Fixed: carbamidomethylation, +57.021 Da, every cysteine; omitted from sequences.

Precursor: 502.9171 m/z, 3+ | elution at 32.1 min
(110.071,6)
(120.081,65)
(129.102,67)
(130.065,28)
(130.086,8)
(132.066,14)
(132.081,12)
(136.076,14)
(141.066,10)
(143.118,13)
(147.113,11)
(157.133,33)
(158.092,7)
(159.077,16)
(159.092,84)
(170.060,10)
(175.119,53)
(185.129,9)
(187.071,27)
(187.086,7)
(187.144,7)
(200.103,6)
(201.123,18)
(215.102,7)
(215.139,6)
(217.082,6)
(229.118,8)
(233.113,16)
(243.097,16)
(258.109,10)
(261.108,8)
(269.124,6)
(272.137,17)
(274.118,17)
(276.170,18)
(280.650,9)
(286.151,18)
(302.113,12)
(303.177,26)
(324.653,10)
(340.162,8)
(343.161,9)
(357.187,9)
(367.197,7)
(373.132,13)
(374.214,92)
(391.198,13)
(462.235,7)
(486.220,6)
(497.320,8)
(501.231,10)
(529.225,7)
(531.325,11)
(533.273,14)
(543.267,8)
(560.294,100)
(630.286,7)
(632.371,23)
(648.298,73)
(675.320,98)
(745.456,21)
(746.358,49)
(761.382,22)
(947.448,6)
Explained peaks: 175.119 y1+ +R, 303.177 y2+ +Q, 374.214 y3+ +A, 560.294 y4+ +W, 280.650 y4++, 675.320 y5+ +D, 746.358 y6+ +A, 276.170 b2+ +FK, 391.198 b3+ +D, 462.235 b4+ +A, 533.273 b5+ +A, 648.298 b6+ +D, 324.653 b6++, 761.382 b7+ +I, 947.448 b9+ +AD, 158.092 y1-NH3+, 286.151 y2-NH3+, 357.187 y3-NH3+, 543.267 y4-NH3+, 272.137 y4-NH3++, 630.286 b6-H2O+, 157.133 internal-IA-CO, 159.077 internal-DA-CO, 185.129 internal-IA, 187.071 internal-DA, 200.103 internal-AQ, 201.123 internal-DI-CO, 229.118 internal-DI, 258.109 internal-DAA, 274.118 internal-DW-CO, 302.113 internal-DW, 373.132 internal-DAAD, 120.081 imm F, 159.092 imm W
Candidate: FKDAADIADWAQR (very high, 98%)
PTMs: none | Molecular formula: C67H99N19O21 | Error: +2.1 ppm | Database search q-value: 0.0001 | Observed mass: 1505.729 Da

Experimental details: The sample: organism: SEM1b microbial consortium (Ruminiclostridium thermocellum, Coprothermobacter proteolyticus, Methanothermobacter thermautotrophicus and others); material: cells from culture; medium: spruce cellulose medium; time: 23 h. Cleaved with trypsin. Fragmentation was carried out by HCD, with Q Exactive as the instrument.